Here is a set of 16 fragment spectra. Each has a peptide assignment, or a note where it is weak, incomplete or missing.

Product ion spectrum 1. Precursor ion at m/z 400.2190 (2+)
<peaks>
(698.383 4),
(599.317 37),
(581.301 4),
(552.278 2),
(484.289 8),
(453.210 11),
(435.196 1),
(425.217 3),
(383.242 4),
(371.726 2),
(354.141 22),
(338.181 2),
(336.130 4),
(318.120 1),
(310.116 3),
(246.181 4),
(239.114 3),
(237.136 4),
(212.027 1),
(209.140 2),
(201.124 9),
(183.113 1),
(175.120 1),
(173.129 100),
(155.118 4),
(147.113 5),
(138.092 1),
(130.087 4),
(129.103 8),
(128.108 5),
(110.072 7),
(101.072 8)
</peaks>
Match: TVDTHVK (almost certain)
Elemental formula: C34H58N10O12
Intensity explained: 88%
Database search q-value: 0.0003
Protein's organism: Bacillus subtilis
Measured neutral mass: 798.423 Da
Fragment ions:
immonium H: 110.072
y1-H2O: 129.103
y1-NH3: 130.087
y1: 147.113
a2: 173.129
b2-H2O: 183.113
b2: 201.124
HV-CO internal: 209.140
HV internal: 237.136
TH internal: 239.114
y2: 246.181
DTH-H2O internal: 336.130
THV internal: 338.181
DTH internal: 354.141
y3: 383.242
VDTH internal: 453.210
y4: 484.289
y5-H2O: 581.301
y5: 599.317
y6: 698.383

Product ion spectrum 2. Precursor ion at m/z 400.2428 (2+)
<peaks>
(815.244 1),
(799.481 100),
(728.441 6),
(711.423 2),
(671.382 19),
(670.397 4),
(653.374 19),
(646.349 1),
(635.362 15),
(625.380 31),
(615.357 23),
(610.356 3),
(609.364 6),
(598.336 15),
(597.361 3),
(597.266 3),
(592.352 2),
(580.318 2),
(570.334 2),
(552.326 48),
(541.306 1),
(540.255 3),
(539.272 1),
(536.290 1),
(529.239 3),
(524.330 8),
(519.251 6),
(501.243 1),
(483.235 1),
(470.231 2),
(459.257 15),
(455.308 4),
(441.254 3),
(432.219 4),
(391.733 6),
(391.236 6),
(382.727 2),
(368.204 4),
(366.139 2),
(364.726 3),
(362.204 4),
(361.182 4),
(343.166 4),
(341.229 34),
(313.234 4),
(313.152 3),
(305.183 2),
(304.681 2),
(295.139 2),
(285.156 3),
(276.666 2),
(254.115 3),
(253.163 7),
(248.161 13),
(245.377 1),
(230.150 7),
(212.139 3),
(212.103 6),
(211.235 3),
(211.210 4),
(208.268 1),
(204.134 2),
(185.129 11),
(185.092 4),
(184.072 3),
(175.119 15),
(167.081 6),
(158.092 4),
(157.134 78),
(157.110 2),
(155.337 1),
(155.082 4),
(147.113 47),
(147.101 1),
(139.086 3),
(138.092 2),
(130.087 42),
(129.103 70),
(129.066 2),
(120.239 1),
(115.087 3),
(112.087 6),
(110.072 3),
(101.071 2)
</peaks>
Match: AIRPNTK (almost certain)
Elemental formula: C34H62N12O10
Intensity explained: 78%
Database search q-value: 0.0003
Protein's organism: Bacillus subtilis
Measured neutral mass: 798.471 Da
Fragment ions:
immonium R-NH3: 112.087
y1-H2O: 129.103
y1-NH3: 130.087
y1: 147.113
a2: 157.134
b2: 185.129
PN internal: 212.103
y2-H2O: 230.150
y2: 248.161
b5(2+): 276.666
PNT-H2O internal: 295.139
PNT internal: 313.152
a3: 313.234
b3: 341.229
y3: 362.204
y6(2+): 364.726
RPN internal: 368.204
precursor-H2O(2+): 391.236
precursor-NH3(2+): 391.733
y4: 459.257
a5: 524.330
b5: 552.326
y5-NH3: 598.336
y5: 615.357
a6: 625.380
b6-H2O: 635.362
b6: 653.374
y6-NH3: 711.423
y6: 728.441
precursor: 799.481

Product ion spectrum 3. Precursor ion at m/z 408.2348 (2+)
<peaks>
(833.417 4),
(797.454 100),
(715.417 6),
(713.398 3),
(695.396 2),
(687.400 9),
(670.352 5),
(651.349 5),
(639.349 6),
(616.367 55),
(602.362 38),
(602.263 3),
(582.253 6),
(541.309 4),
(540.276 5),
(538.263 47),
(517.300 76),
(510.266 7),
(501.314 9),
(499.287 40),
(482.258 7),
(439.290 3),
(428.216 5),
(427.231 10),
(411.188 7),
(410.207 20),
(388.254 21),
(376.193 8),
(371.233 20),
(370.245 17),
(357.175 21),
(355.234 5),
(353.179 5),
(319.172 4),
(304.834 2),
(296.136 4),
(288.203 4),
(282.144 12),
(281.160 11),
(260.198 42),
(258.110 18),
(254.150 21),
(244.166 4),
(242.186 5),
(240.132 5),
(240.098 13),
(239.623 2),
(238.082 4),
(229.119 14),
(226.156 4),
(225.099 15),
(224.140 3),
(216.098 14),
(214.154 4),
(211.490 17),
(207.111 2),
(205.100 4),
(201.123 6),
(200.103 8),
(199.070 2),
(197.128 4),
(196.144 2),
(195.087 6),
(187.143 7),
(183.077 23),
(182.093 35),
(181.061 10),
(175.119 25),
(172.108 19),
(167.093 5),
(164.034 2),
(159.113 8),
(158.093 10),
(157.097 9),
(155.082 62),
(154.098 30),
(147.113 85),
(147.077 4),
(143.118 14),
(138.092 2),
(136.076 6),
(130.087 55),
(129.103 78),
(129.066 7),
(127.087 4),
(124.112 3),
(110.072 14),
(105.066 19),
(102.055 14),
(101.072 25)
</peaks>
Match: QAVEQLK (almost certain)
Elemental formula: C35H62N10O12
Intensity explained: 57%
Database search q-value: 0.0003
Protein's organism: Bacillus subtilis
Measured neutral mass: 814.455 Da
Fragment ions:
a1: 101.072
immonium E: 102.055
y1-H2O: 129.103
y1-NH3: 130.087
y1: 147.113
a2: 172.108
b2-H2O: 182.093
b2-NH3: 183.077
b2: 200.103
VE-CO internal: 201.123
VE internal: 229.119
EQ-H2O internal: 240.098
y2-H2O: 242.186
EQ internal: 258.110
y2: 260.198
b3-H2O: 281.160
b3-NH3: 282.144
VEQ internal: 357.175
y3-H2O: 370.245
y3-NH3: 371.233
y3: 388.254
b4-H2O: 410.207
b4-NH3: 411.188
b4: 428.216
y4-H2O: 499.287
y4: 517.300
b5-H2O: 538.263
y5: 616.367
b6-H2O: 651.349
y6: 687.400

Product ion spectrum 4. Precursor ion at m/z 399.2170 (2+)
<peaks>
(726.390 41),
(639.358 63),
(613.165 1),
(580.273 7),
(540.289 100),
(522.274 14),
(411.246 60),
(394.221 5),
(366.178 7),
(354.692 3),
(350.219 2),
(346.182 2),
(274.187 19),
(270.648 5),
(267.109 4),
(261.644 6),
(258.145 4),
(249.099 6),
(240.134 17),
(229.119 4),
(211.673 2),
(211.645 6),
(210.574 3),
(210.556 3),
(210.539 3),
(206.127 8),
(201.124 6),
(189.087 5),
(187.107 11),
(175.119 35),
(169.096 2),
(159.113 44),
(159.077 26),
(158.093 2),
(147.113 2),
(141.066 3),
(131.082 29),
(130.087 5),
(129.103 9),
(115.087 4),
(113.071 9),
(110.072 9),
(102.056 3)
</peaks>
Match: ASVEHVR (almost certain)
Elemental formula: C33H56N12O11
Intensity explained: 88%
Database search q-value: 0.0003
Protein's organism: Bacillus subtilis
Measured neutral mass: 796.419 Da
Fragment ions:
immonium E: 102.056
immonium H: 110.072
a2: 131.082
b2-H2O: 141.066
y1-NH3: 158.093
b2: 159.077
SV-CO internal: 159.113
SV-H2O internal: 169.096
y1: 175.119
SV internal: 187.107
VE-CO internal: 201.124
VE internal: 229.119
b3-H2O: 240.134
EH-H2O internal: 249.099
b3: 258.145
y4-H2O(2+): 261.644
EH internal: 267.109
y4(2+): 270.648
y2: 274.187
y6-H2O(2+): 354.692
VEH internal: 366.178
y3-NH3: 394.221
y3: 411.246
y4-H2O: 522.274
y4: 540.289
y5: 639.358
y6: 726.390

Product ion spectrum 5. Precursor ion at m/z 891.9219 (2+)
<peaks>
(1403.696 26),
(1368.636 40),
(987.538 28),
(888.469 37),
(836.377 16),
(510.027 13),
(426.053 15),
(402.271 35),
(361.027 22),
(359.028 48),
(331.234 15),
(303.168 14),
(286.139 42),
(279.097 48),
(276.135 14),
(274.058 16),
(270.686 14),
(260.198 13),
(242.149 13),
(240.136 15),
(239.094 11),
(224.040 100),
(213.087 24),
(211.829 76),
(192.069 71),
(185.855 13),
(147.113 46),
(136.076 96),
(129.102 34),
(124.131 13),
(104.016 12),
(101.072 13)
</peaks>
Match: YDTGGSSQIDDELAALK (highly likely)
Elemental formula: C75H119N19O31
Intensity explained: 36%
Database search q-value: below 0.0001
Measured neutral mass: 1781.829 Da
Fragment ions:
immonium Q: 101.072
y1-H2O: 129.102
immonium Y: 136.076
y1: 147.113
y2: 260.198
b2: 279.097
y3: 331.234
y4: 402.271
y9: 987.538
y14: 1403.696

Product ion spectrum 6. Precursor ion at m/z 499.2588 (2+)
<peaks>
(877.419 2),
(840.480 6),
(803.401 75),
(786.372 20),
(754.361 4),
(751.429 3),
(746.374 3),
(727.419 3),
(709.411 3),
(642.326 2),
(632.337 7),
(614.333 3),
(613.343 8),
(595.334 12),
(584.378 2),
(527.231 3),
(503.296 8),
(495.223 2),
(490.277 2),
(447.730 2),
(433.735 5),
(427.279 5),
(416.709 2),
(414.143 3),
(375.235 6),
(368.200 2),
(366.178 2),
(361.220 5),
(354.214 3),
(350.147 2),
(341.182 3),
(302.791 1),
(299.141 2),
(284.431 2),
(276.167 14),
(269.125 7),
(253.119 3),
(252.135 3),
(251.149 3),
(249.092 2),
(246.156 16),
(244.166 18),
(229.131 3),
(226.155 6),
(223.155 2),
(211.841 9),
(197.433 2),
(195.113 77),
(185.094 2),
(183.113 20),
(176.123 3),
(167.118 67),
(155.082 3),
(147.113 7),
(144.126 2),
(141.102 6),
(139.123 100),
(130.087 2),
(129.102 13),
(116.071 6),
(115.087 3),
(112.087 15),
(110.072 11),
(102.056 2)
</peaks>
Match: M[Oxidation]EHLLNPK (highly likely)
Elemental formula: C43H72N12O13S
Intensity explained: 13%
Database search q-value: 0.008
Protein's organism: Bacillus subtilis
Measured neutral mass: 996.503 Da
Fragment ions:
immonium E: 102.056
immonium H: 110.072
y1-H2O: 129.102
y1-NH3: 130.087
y1: 147.113
y2-H2O: 226.155
y2: 244.166
a2: 249.092
y3-NH3: 341.182
b3-CH4SO: 350.147
y6(2+): 361.220
b3: 414.143
b4: 527.231
y5: 584.378
b6: 754.361

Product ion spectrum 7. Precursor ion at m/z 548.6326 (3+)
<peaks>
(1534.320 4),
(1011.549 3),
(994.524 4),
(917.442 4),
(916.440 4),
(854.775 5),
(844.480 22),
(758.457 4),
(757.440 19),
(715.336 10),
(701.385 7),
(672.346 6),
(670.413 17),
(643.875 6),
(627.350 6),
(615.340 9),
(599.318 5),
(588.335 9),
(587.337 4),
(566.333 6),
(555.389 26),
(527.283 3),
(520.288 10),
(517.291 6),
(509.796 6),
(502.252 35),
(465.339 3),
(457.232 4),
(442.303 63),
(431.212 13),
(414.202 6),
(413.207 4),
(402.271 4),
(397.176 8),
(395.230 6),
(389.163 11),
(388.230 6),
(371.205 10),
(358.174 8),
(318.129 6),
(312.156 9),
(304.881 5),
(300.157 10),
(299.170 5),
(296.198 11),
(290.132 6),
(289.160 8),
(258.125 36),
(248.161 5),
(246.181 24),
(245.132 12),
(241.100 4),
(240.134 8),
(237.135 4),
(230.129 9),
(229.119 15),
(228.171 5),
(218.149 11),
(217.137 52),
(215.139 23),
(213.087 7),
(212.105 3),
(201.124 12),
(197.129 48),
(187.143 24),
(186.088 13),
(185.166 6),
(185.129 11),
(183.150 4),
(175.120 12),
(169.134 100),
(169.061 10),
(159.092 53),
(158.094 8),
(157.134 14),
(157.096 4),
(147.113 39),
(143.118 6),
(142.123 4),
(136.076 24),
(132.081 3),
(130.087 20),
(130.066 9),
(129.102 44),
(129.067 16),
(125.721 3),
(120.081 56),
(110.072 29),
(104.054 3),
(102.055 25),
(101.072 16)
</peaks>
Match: LMWALGQSSDLPVVK (almost certain)
Elemental formula: C75H122N18O21S
Intensity explained: 40%
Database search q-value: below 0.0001
Protein's organism: Bacillus subtilis
Measured neutral mass: 1642.876 Da
Fragment ions:
immonium Q: 101.072
immonium M: 104.054
y1-H2O: 129.102
y1-NH3: 130.087
y1: 147.113
immonium W: 159.092
a2: 217.137
y2-H2O: 228.171
b2: 245.132
y2: 246.181
PVV internal: 296.198
LGQ internal: 299.170
MWA internal: 389.163
b3-H2O: 413.207
b3: 431.212
y4: 442.303
b4: 502.252
y5: 555.389
a5: 587.337
b5: 615.340
y6: 670.413
b6: 672.346
y7: 757.440
y8: 844.480
y10-H2O: 1011.549

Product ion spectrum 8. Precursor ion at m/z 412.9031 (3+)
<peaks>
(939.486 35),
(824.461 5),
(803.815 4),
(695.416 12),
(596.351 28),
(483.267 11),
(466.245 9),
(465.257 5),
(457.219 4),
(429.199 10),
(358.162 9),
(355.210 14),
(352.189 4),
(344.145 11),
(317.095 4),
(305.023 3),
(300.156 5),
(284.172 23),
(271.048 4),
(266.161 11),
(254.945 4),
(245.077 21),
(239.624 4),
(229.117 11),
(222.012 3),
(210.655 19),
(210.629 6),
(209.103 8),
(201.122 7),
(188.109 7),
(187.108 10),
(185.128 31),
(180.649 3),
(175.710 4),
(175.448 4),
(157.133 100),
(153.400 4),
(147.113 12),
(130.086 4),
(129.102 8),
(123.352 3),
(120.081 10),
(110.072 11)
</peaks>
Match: IAIDEVIQAHK (almost certain)
Elemental formula: C55H93N15O17
Intensity explained: 79%
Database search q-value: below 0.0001
Protein's organism: Bacillus subtilis
Measured neutral mass: 1235.687 Da
Fragment ions:
immonium H: 110.072
y1-H2O: 129.102
y1-NH3: 130.086
y1: 147.113
a2: 157.133
b2: 185.128
ID-CO internal: 201.122
AH internal: 209.103
ID internal: 229.117
DE internal: 245.077
y2-H2O: 266.161
y2: 284.172
AID internal: 300.156
DEV internal: 344.145
y3: 355.210
IDE internal: 358.162
AIDE internal: 429.199
y4-H2O: 465.257
y4-NH3: 466.245
y4: 483.267
y5: 596.351
y6: 695.416
y7: 824.461
y8: 939.486

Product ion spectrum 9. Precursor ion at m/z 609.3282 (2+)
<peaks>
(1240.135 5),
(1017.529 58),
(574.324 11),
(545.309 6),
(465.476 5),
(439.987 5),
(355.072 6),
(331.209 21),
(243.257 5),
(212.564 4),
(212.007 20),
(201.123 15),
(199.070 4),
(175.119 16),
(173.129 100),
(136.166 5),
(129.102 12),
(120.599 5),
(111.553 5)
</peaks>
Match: SLGGSELKDGVR (highly likely)
Elemental formula: C50H88N16O19
Intensity explained: 72%
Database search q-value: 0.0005
Protein's organism: Bacillus subtilis
Measured neutral mass: 1216.642 Da
Fragment ions:
a2: 173.129
y1: 175.119
b2: 201.123
y3: 331.209
y5: 574.324
y10: 1017.529

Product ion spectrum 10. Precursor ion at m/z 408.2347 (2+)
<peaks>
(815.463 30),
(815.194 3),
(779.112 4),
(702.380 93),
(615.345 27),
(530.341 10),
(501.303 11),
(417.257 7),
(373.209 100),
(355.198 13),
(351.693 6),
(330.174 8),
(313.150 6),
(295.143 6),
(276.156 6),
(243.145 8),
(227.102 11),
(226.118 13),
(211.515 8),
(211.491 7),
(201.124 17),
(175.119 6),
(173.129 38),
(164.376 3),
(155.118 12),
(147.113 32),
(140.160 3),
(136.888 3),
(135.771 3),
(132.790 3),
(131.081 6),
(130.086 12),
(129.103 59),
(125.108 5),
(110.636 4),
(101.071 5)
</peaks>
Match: LSNKPEK (almost certain)
Elemental formula: C35H62N10O12
Intensity explained: 79%
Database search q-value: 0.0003
Protein's organism: Bacillus subtilis
Measured neutral mass: 814.455 Da
Fragment ions:
y1-H2O: 129.103
y1-NH3: 130.086
y1: 147.113
a2: 173.129
b2: 201.124
PE internal: 227.102
NK internal: 243.145
y2: 276.156
y6(2+): 351.693
y3-H2O: 355.198
y3: 373.209
y4: 501.303
y5: 615.345
y6: 702.380
precursor: 815.463

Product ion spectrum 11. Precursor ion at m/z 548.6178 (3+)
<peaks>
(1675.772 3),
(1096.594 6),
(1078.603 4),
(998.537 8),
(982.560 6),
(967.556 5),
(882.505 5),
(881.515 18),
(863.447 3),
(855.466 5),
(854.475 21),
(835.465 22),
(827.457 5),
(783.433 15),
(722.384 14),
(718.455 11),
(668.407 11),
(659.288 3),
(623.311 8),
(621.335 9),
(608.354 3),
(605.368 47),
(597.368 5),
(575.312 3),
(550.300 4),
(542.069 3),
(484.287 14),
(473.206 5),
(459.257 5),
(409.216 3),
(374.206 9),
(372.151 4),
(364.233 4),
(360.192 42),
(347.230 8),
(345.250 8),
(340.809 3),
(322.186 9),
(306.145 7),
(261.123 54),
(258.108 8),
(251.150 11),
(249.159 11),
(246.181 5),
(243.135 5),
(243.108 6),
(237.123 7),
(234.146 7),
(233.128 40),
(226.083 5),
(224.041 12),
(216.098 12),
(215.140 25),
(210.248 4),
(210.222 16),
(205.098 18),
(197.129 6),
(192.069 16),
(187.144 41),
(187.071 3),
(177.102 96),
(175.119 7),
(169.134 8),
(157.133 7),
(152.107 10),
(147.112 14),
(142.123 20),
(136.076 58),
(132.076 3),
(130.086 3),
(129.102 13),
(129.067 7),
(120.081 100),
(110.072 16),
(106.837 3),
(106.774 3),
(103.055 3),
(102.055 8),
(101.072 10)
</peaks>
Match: GFTNQEIADALHLSK (almost certain)
Elemental formula: C72H114N20O24
Intensity explained: 38%
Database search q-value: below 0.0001
Protein's organism: Bacillus subtilis
Measured neutral mass: 1642.832 Da
Fragment ions:
immonium Q: 101.072
immonium E: 102.055
immonium H: 110.072
immonium F: 120.081
y1-H2O: 129.102
y1-NH3: 130.086
y1: 147.112
a2: 177.102
b2: 205.098
y2: 234.146
ADA internal: 258.108
b3: 306.145
ALH internal: 322.186
y3: 347.230
LHL internal: 364.233
NQE internal: 372.151
y4: 484.287
y5: 597.368
b6-H2O: 659.288
y6: 668.407
y7: 783.433
y8: 854.475
y9: 967.556
y10-H2O: 1078.603
y10: 1096.594

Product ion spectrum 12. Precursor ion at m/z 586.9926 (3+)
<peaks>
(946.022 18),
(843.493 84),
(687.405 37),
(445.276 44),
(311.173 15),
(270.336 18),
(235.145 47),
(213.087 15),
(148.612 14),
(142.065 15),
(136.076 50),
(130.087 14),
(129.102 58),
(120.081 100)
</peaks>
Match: VYTNPDIIGVEIGGALK (about even)
Measured neutral mass: 1757.956 Da
Fragment ions:
y1-H2O: 129.102
y1-NH3: 130.087
immonium Y: 136.076
PD internal: 213.087
a2: 235.145
y5: 445.276
y7: 687.405
y9: 843.493

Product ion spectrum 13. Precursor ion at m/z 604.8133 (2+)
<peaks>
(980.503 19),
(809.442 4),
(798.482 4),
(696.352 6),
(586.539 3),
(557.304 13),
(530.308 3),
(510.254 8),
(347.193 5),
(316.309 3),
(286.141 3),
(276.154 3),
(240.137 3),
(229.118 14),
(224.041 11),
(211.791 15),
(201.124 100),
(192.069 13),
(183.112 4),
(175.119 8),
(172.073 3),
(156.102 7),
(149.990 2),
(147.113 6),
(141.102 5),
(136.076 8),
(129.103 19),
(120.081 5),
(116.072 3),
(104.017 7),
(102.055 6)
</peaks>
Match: DIGNLSVYAEK (almost certain)
Elemental formula: C53H85N13O19
Intensity explained: 65%
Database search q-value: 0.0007
Protein's organism: Bacillus subtilis
Measured neutral mass: 1207.612 Da
Fragment ions:
immonium E: 102.055
y1-H2O: 129.103
immonium Y: 136.076
y1: 147.113
GN internal: 172.073
a2: 201.124
b2: 229.118
y2: 276.154
b3: 286.141
y3: 347.193
y4: 510.254
y6: 696.352
y7: 809.442
y9: 980.503

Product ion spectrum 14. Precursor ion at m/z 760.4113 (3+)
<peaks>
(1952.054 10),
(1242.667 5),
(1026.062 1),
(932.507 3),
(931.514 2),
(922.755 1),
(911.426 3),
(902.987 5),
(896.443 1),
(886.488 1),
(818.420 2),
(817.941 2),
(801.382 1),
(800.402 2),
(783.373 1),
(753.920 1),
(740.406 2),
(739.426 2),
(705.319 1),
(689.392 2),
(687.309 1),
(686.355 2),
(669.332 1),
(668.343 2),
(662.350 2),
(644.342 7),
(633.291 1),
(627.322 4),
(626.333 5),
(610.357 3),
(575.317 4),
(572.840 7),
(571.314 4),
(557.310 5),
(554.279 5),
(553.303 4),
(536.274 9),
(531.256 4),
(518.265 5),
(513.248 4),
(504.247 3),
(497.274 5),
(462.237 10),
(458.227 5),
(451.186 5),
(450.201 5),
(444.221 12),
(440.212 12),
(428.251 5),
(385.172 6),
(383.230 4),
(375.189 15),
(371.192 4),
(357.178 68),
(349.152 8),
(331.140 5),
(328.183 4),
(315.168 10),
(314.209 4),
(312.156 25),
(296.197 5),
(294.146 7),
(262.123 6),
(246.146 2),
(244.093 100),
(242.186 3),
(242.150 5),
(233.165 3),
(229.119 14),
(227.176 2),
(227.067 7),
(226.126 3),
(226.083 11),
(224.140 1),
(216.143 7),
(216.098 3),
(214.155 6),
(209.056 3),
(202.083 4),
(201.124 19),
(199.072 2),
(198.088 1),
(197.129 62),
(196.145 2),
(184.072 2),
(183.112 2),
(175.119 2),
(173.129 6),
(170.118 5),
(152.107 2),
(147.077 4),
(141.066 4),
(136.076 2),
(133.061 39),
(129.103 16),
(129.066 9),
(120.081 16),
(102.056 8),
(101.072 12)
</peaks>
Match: DIVFGIEQGVDFIAPSFIRR (highly likely)
Elemental formula: C106H163N27O29
Intensity explained: 13%
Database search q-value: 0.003
Protein's organism: Bacillus subtilis
Measured neutral mass: 2278.212 Da
Fragment ions:
immonium Q: 101.072
immonium E: 102.056
immonium F: 120.081
y1: 175.119
a2: 201.124
b2: 229.119
b3: 328.183
y12(2+): 689.392
y14(2+): 817.941
y16(2+): 902.987
y18(2+): 1026.062
y17: 1952.054

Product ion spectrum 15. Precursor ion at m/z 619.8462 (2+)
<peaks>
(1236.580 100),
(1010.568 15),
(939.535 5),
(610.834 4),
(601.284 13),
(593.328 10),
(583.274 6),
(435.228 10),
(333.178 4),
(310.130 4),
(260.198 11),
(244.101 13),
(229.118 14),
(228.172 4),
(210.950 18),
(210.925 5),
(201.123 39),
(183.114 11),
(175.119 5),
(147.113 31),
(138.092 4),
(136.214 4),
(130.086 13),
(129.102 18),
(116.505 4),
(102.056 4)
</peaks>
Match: EVAGSHRLEIK (highly likely)
Elemental formula: C53H91N17O17
Intensity explained: 41%
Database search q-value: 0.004
Protein's organism: Bacillus subtilis
Measured neutral mass: 1237.678 Da
Fragment ions:
a1: 102.056
y1-H2O: 129.102
y1-NH3: 130.086
y1: 147.113
a2: 201.123
b2: 229.118
y2: 260.198
y8: 939.535
y9: 1010.568

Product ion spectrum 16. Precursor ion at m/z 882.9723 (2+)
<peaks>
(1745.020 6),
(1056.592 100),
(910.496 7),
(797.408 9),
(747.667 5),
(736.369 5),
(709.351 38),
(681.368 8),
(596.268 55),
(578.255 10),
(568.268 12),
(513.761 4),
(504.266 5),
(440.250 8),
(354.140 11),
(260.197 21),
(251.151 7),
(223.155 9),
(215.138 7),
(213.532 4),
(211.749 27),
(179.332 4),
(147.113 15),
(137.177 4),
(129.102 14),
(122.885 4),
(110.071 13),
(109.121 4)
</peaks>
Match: EISEHIPSAALIEDIK (highly likely)
Elemental formula: C78H129N19O27
Intensity explained: 75%
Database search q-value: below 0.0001
Protein's organism: Bacillus subtilis
Measured neutral mass: 1763.930 Da
Fragment ions:
immonium H: 110.071
y1-H2O: 129.102
y1: 147.113
a2: 215.138
HI-CO internal: 223.155
HI internal: 251.151
y2: 260.197
SEH internal: 354.140
PSAAL internal: 440.250
y4: 504.266
b5-H2O: 578.255
b5: 596.268
b6: 709.351
y10: 1056.592

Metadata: The origin of the sample is Bacillus subtilis subsp. subtilis str. 168. The sample was digested using trypsin. Source instrument: Q Exactive.